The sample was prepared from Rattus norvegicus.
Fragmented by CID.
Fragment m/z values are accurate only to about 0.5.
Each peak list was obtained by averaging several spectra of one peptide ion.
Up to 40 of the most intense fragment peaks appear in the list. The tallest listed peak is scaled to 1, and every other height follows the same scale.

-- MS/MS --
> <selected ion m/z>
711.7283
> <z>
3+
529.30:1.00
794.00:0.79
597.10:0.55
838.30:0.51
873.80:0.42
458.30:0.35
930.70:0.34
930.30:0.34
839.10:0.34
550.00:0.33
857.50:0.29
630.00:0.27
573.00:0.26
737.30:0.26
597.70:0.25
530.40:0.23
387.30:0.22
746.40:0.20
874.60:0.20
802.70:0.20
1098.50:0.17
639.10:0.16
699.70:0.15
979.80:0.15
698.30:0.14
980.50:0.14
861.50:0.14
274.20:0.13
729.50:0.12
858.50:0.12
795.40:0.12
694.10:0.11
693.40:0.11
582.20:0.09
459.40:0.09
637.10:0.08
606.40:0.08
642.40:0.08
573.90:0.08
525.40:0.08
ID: Q(-17.03)YKPVVYSNTIQSLAAIVR
How sure: 99%
PTMs: cyclisation to pyroglutamate on Q1; Chemical formula: C98H157N25O28; Calculated mass: 2132.1630 Da; Explained intensity: 61%; Organism: Rattus norvegicus
Labelled peaks: 274.20: y2 | 387.30: y3 | 458.30: y4 | 529.30: y5 | 642.40: y6 | 729.50: y7 | 857.50: y8 | 637.10: y12^2+ | 698.30: b6 | 861.50: b7 | 639.10: b11^2+ | 746.40: b13^2+ | 838.30: b15^2+ | 873.80: b16^2+ | 930.70: b17^2+ | 980.50: b18^2+ | 630.00: b11-H2O^2+ | 794.00: b14-H2O^2+ | 582.20: b10^2+ or b5-NH3 | 459.40: y4 isotope | 530.40: y5 isotope | 858.50: y8 isotope